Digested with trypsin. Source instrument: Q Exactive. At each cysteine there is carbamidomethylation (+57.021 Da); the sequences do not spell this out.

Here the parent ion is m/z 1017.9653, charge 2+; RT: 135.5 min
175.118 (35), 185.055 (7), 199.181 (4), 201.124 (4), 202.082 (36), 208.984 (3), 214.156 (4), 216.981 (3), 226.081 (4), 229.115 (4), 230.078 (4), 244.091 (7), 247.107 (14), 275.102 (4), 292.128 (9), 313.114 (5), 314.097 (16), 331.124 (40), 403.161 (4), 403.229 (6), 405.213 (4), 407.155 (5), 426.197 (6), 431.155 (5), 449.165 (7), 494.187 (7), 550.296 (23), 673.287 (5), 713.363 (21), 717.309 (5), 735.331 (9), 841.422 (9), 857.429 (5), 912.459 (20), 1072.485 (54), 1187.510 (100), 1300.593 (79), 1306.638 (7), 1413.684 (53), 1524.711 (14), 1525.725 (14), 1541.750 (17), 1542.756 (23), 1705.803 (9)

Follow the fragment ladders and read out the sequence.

The precursor m/z of 1017.9653 at charge 2+ translates to a neutral mass of 2033.916 Da.

The y ladder begins at 19.018 (water plus a proton) and is read from the C-terminus:
y1 175.118: +156.100 = R
y3 403.229: +228.111 = a gap that may be D + L/I, or E + V, or M + P (this step gives no order)
y4 550.296: +147.067 = F
y5 713.363: +163.067 = Y
y6 841.422: +128.059 = Q
y7 912.459: +71.037 = A
y8 1072.485: +160.026 = C(+57.02)
y9 1187.510: +115.025 = D
y10 1300.593: +113.083 = L/I
y11 1413.684: +113.091 = L/I
y12 1541.750: +128.066 = Q
From: last y ion; to: whole peptide (MH+); difference: 493.17 = a gap of unknown composition

Reading from the N-terminal end, the b series starts at a proton (1.007):
b2 202.082: +201.075 = a gap that may be N + S (this step gives no order)
b3 331.124: +129.042 = E
b4 494.187: +163.063 = Y
b6 735.331: +241.144 = a gap that may be L/I + Q (this step gives no order)

These singly charged ions give only part of the sequence: {201.075}EYQLLDCAQYF{228.111}R. L is written for L/I.

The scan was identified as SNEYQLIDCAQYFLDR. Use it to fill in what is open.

SN weighs 201.075, for the gap of 201.075.
LD weighs 228.111, for the gap of 228.111.
Peptide mass: 2033.915 Da (calculated).

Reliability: 0.99
Interpreted peaks: {"175.118": "y1", "403.229": "y3", "550.296": "y4", "713.363": "y5", "841.422": "y6", "912.459": "y7", "1072.485": "y8", "1187.510": "y9", "1300.593": "y10", "1413.684": "y11", "1541.750": "y12", "202.082": "b2", "331.124": "b3", "494.187": "b4", "735.331": "b6", "1524.711": "y12-NH3", "185.055": "b2-NH3", "313.114": "b3-H2O", "314.097": "b3-NH3", "717.309": "b6-H2O", "226.081": "NE-H2O internal", "244.091": "NE internal", "292.128": "YQ internal", "405.213": "YQL internal", "407.155": "NEY internal", "1525.725": "y12-NH3 isotope", "1542.756": "y12 isotope"}